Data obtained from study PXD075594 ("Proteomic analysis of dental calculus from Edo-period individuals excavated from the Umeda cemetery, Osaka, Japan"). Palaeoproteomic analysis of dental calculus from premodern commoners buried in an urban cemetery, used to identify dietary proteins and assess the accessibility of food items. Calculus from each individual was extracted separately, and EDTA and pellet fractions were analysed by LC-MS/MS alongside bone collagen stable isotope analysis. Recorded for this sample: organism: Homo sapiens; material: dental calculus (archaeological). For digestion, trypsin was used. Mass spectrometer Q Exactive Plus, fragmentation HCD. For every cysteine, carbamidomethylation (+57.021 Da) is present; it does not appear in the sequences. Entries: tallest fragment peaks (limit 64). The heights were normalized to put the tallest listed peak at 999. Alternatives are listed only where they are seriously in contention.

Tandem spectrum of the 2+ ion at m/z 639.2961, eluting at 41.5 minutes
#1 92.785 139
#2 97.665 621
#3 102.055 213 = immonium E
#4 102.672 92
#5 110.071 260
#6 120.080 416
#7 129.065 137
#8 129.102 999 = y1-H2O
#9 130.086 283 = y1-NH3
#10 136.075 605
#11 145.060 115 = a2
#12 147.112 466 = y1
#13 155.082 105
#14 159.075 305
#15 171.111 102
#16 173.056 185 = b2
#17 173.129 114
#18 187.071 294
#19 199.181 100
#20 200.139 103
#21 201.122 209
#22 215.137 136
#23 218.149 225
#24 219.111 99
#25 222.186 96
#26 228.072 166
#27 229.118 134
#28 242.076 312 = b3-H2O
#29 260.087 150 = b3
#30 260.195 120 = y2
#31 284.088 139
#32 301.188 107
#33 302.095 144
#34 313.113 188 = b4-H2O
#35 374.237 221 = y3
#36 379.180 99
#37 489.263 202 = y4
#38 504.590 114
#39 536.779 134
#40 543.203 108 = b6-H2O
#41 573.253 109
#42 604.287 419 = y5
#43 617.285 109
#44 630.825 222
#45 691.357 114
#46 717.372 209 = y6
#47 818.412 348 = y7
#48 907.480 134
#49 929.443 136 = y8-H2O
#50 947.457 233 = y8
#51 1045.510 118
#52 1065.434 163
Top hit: DGSAETLDDNIK
Confidence: secure
Elemental formula: C51H84N14O24; Monoisotopic mass: 1276.5783 Da; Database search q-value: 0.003